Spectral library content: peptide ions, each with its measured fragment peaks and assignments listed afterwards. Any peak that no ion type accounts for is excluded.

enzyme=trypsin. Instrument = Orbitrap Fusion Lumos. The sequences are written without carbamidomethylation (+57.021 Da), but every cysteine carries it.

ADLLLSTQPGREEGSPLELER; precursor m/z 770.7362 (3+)
1. 101.071/3 "Q immonium"
2. 159.077/3 "a2"
3. 175.119/22 "y1"
4. 187.072/9 "b2"
5. 199.181/12 "int. LL-CO"
6. 201.124/5 "int. LS"
7. 227.176/10 "int. LL"
8. 229.119/4 "int. DL"
9. 272.161/6 "a3"
10. 300.156/68 "b3"
11. 340.187/3 "int. PLE"
12. 342.204/6 "int. DLL"
13. 385.245/9 "a4"
14. 413.240/17 "b4"
15. 417.246/11 "y3"
16. 726.364/6 "y13-NH3^2"
17. 756.430/10 "y6"
18. 900.481/9 "y8"
19. 1158.567/4 "y10"
20. 1451.717/6 "y13-NH3"
21. 1468.743/47 "y13"
22. 1579.781/7 "y14-NH3"
23. 1596.803/8 "y14"
24. 1679.838/3 "y15-H2O"
25. 1697.849/27 "y15"
26. 1766.869/8 "y16-H2O"
27. 1784.880/100 "y16"
28. 1879.953/10 "y17-H2O"
29. 1897.964/90 "y17"
30. 2011.050/27 "y18"
31. 2124.137/4 "y19"
Match confidence: very strong, 99%

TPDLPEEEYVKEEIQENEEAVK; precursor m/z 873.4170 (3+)
1. 129.102/29 "y1-H2O"
2. 130.086/10 "y1-NH3"
3. 136.076/13 "Y immonium"
4. 147.112/19 "y1"
5. 171.113/22 "a2"
6. 199.107/24 "b2"
7. 213.087/60 "int. PD"
8. 227.102/16 "int. PE"
9. 246.180/11 "y2"
10. 259.092/11 "int. EE"
11. 296.123/13 "b3-H2O"
12. 314.134/100 "b3"
13. 317.218/16 "y3"
14. 326.170/21 "int. PDL"
15. 356.145/22 "int. PEE"
16. 399.222/27 "a4"
17. 427.218/20 "b4"
18. 446.259/11 "y4"
19. 485.187/29 "int. PEEE"
20. 648.248/29 "int. PEEEY"
21. 689.346/11 "y6"
22. 747.318/23 "int. PEEEYV"
23. 818.388/16 "y7"
24. 911.407/7 "b8"
25. 929.415/9 "y8-NH3"
26. 946.440/25 "y8"
27. 1059.534/13 "y9"
28. 1188.573/19 "y10"
29. 1299.604/7 "y11-H2O"
30. 1317.612/31 "y11"
31. 1445.715/28 "y12"
32. 2192.021/75 "y18"
Match confidence: very strong, 99%

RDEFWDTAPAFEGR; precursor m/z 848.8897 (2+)
1. 120.080/1 "F immonium"
2. 158.092/2 "y1-NH3"
3. 175.119/3 "y1"
4. 232.140/7 "y2"
5. 255.108/1 "b2-NH3"
6. 272.134/2 "b2"
7. 401.175/2 "b3"
8. 659.313/2 "y6-NH3"
9. 676.340/3 "y6"
10. 734.319/1 "b5"
11. 747.377/1 "y7"
12. 832.322/4 "b6-NH3"
13. 839.890/2 "p-H2O^2"
14. 932.385/2 "b7-H2O"
15. 950.396/1 "b7"
16. 963.448/3 "y9"
17. 993.437/3 "a8"
18. 1021.438/5 "b8"
19. 1149.539/2 "y10"
20. 1161.534/1 "a10"
21. 1189.530/1 "b10"
22. 1296.594/2 "y11"
23. 1425.632/2 "y12"
24. 1437.641/1 "a12"
25. 1465.631/3 "b12"
26. 1540.647/1 "y13"
27. 1696.763/100 "p"
Match confidence: very strong, 99%